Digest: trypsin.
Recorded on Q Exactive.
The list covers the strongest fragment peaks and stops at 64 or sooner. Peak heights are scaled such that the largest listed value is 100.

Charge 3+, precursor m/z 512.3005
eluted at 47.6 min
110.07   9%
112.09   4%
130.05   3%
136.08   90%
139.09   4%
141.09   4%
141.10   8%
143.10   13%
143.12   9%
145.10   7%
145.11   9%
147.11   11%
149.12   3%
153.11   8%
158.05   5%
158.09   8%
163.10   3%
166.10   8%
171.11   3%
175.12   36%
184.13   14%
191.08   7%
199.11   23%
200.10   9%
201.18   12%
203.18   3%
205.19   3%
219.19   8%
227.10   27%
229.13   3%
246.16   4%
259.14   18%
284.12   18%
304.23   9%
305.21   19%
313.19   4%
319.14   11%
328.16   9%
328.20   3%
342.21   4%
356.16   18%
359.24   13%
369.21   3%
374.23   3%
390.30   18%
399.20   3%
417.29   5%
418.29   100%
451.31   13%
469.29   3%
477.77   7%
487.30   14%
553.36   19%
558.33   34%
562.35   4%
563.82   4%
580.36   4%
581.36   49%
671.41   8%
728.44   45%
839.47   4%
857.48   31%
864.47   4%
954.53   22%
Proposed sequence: [iTRAQ8plex]-LYPEGLAQLAR, probability 99%
Precursor error: -1.6 ppm
Bond coverage: 10 of 10
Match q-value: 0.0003
Neutral mass: 1533.880 Da
Order taken from the database: none
Peak assignments: b1 (418.29), Y immonium (136.08), b2 (581.36), y7 (728.44), y1 (175.12), y5 (558.33), y8 (857.48), PE internal (227.10), PE-CO internal (199.11), y9 (954.53), a2 (553.36), PEG internal (284.12), a1 (390.30), y4 (487.30), y3 (359.24), AQ internal (200.10), GL-CO internal (143.12), y1-NH3 (158.09), y6 (671.41), y9(2+) (477.77), y8-H2O (839.47), y3-NH3 (342.21), b5 (864.47), y2 (246.16), LAQ internal (313.19), R-NH3 immonium (112.09), GL internal (171.11), y2-NH3 (229.13), y4-H2O (469.29)